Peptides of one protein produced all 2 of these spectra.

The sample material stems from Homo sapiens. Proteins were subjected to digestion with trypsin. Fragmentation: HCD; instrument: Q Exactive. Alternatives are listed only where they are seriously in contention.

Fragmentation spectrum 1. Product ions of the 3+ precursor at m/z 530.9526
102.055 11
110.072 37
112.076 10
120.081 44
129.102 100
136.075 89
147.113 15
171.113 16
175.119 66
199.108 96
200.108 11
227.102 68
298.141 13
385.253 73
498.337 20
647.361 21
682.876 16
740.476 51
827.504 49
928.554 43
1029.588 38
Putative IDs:
1) PEATYTTSGGKIPIR [secure, 99%]
Fragment annotation:
ion	m/z
y1	175.119
y3	385.253
y4	498.337
y7	740.476
y8	827.504
y9	928.554
y10	1029.588
y12++	647.361
y13++	682.876
b2	227.102
b3	298.141
a2	199.108
immonium E	102.055
immonium Y	136.075

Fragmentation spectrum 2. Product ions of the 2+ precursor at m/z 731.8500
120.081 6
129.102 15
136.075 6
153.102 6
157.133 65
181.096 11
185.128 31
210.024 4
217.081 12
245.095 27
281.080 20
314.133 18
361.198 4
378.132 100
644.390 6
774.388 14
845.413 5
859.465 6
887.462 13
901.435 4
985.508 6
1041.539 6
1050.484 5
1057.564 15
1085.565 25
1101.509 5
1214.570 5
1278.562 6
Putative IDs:
1) AINDGFRLPTPM(+15.99)D [secure, 99%]
Fragment annotation:
ion	m/z
y2	281.080
y3	378.132
y7	845.413
y11	1278.562
b2	185.128
b7	774.388
b8	887.462
b10	1085.565
y2-CH4SO	217.081
y3-CH4SO	314.133
y9-CH4SO	985.508
y11-CH4SO	1214.570
a2	157.133
PM(+15.99) internal	245.095
GFR internal	361.198
immonium F	120.081

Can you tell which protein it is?
Ephrin type-A receptor 2 (EPHA2, P29317).

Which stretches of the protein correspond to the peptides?
PEATYTTSGGKIPIR (768-782), AINDGFRLPTPMD (829-841).

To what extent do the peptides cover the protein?
Coverage by residue: 28 of 976 (3%).